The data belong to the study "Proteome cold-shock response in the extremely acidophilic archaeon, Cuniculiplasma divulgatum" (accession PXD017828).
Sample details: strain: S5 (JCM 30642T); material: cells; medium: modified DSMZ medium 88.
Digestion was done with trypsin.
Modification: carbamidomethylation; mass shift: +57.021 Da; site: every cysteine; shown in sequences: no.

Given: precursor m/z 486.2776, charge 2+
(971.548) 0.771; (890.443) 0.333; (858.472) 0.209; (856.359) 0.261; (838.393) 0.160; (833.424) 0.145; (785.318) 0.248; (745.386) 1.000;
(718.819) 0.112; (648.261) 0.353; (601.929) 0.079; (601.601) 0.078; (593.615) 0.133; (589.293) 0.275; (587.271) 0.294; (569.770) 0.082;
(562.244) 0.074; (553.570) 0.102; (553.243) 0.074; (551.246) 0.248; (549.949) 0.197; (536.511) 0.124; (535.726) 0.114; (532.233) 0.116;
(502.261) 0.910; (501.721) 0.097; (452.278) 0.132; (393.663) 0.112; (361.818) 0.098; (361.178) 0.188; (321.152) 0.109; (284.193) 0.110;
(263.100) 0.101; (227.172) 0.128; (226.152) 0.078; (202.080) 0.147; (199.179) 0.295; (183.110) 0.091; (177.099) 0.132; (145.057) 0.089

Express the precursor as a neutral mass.
970.541 Da, i.e. (m/z − 1.00728) × 2.

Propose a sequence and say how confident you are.
- ILGVALDDR [98%]

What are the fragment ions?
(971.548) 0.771 [precursor]; (890.443) 0.333 [n/a]; (858.472) 0.209 [y8]; (856.359) 0.261 [n/a]; (838.393) 0.160 [n/a]; (833.424) 0.145 [n/a]; (785.318) 0.248 [n/a]; (745.386) 1.000 [y7];
(718.819) 0.112 [n/a]; (648.261) 0.353 [n/a]; (601.929) 0.079 [n/a]; (601.601) 0.078 [n/a]; (593.615) 0.133 [n/a]; (589.293) 0.275 [y5]; (587.271) 0.294 [n/a]; (569.770) 0.082 [n/a];
(562.244) 0.074 [n/a]; (553.570) 0.102 [n/a]; (553.243) 0.074 [n/a]; (551.246) 0.248 [n/a]; (549.949) 0.197 [n/a]; (536.511) 0.124 [n/a]; (535.726) 0.114 [n/a]; (532.233) 0.116 [n/a];
(502.261) 0.910 [n/a]; (501.721) 0.097 [n/a]; (452.278) 0.132 [n/a]; (393.663) 0.112 [n/a]; (361.818) 0.098 [n/a]; (361.178) 0.188 [n/a]; (321.152) 0.109 [n/a]; (284.193) 0.110 [b3];
(263.100) 0.101 [n/a]; (227.172) 0.128 [b2]; (226.152) 0.078 [n/a]; (202.080) 0.147 [n/a]; (199.179) 0.295 [a2]; (183.110) 0.091 [n/a]; (177.099) 0.132 [n/a]; (145.057) 0.089 [n/a]

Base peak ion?
The m/z 745.386 peak is y7, meaning the last 7 residues (GVALDDR), charge 1+.

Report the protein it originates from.
Electron transfer flavoprotein subunit alpha/beta (CPM_0162, A0A1R4A517), residues 272 to 280; the same sequence is also encoded elsewhere (other genes: 1).

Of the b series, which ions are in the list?
b2 and b3.